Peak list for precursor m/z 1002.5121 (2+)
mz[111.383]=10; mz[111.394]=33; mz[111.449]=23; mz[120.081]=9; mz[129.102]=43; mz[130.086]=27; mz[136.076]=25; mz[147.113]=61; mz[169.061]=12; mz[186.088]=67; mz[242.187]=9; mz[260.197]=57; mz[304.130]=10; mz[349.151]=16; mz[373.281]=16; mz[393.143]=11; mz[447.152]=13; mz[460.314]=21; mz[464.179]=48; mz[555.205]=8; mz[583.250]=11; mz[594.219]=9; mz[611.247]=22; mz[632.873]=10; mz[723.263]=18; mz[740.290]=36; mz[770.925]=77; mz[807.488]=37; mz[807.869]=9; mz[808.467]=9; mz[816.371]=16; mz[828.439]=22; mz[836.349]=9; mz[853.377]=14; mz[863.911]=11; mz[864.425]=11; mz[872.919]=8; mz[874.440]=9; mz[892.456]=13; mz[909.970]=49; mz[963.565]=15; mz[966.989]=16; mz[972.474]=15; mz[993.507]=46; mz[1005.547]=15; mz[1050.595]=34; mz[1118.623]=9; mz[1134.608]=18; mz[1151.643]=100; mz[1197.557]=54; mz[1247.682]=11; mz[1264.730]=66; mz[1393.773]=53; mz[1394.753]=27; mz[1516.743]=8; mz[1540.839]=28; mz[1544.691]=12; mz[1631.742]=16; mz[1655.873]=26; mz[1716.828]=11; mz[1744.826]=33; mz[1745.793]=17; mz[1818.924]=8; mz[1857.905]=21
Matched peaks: y1 (147.113); y2 (260.197); y3 (373.281); y4 (460.314); y8 (963.565); y9 (1050.595); y10 (1151.643); y11 (1264.730); y11^2+ (632.873); y12 (1393.773); y13 (1540.839); y13^2+ (770.925); y14 (1655.873); y14^2+ (828.439); y15 (1818.924); y15^2+ (909.970); y16^2+ (966.989); b2 (186.088); b3 (349.151); b4 (464.179); b5 (611.247); b6 (740.290); b7 (853.377); b10 (1197.557); b14 (1631.742); b14^2+ (816.371); b15 (1744.826); b15^2+ (872.919); b16 (1857.905); y1-18 (129.102); y1-17 (130.086); y2-18 (242.187); y10-17 (1134.608); b2-17 (169.061); b4-17 (447.152); b5-17 (594.219); b6-17 (723.263); b7-17 (836.349); b15-18^2+ (863.911); a5 (583.250); a15 (1716.828); prec-18^2+ (993.507); internal NYD (393.143); Imm-F (120.081); Imm-Y (136.076)
Possible peptides:
1. ANYDFEITSRPSYSLLK 99%
Mods: none
Elemental formula: C91H138N22O29
Error: +4.8 ppm
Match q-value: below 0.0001
Protein's organism: Methanococcus maripaludis

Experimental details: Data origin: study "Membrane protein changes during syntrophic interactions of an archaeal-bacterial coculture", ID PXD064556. The study covers Nitratidesulfovibrio vulgaris str. Hildenborough and Methanococcus maripaludis S2. Protein digestion was performed with trypsin. MS instrument: Orbitrap Exploris 480 | fragmentation: HCD.